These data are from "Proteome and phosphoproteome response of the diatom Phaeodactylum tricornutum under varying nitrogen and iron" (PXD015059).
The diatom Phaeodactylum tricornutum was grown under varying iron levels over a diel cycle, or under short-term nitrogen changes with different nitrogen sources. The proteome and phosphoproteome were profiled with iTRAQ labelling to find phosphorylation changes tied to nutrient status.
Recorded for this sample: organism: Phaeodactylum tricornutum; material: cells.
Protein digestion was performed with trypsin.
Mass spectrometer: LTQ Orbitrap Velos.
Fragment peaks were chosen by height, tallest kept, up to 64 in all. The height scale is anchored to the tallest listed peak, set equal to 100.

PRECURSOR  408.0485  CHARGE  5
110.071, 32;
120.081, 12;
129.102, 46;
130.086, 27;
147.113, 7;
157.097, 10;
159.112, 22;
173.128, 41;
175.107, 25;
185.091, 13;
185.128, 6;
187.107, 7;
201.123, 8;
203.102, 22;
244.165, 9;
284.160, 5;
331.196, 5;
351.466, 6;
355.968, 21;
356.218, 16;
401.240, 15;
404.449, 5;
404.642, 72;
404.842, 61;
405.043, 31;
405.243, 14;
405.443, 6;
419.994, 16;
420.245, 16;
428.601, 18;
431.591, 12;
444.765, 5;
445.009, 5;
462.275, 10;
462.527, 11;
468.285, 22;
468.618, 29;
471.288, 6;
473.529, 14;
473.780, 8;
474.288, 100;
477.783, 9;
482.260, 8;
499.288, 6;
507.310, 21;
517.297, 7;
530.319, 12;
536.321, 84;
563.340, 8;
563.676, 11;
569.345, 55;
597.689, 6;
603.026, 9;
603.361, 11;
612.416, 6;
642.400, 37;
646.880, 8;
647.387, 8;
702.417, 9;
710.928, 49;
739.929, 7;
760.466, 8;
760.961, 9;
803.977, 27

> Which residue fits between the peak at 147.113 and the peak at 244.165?
Difference 97.052, in line with proline (P) (residue mass 97.053).

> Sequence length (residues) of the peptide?
18 amino acid residues.

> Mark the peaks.
- 147.113: y1
- 244.165: y2
- 612.416: y5
- 642.400: y11 2+
- 428.601: y11 3+
- 710.928: y12 2+
- 474.288: y12 3+
- 760.466: y13 2+
- 507.310: y13 3+
- 803.977: y14 2+
- 536.321: y14 3+
- 569.345: y15 3+
- 603.026: y16 3+
- 331.196: b3
- 517.297: b5
- 129.102: y1-H2O
- 130.086: y1-NH3
- 702.417: y12-NH3 2+
- 157.097: b3-H2O 2+
- 499.288: b5-H2O
- 404.449: precursor-H2O 5+
- 404.642: precursor-NH3 5+
- 159.112: VS-CO internal
- 173.128: TV-CO internal
- 175.107: TT-CO internal
- 185.091: TT-H2O internal
- 187.107: VS internal
- 201.123: TV internal
- 203.102: TT internal
- 110.071: H immonium
- 120.081: F immonium
- 404.842: precursor-NH3 5+ isotope
- 405.043: precursor-NH3 5+ 2nd isotope
- 405.243: precursor-NH3 5+ 3rd isotope
- 603.361: y16 3+ isotope
- 760.961: y13 2+ isotope

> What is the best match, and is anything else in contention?
* KTTVSVHTRPVAFIRVPK, very high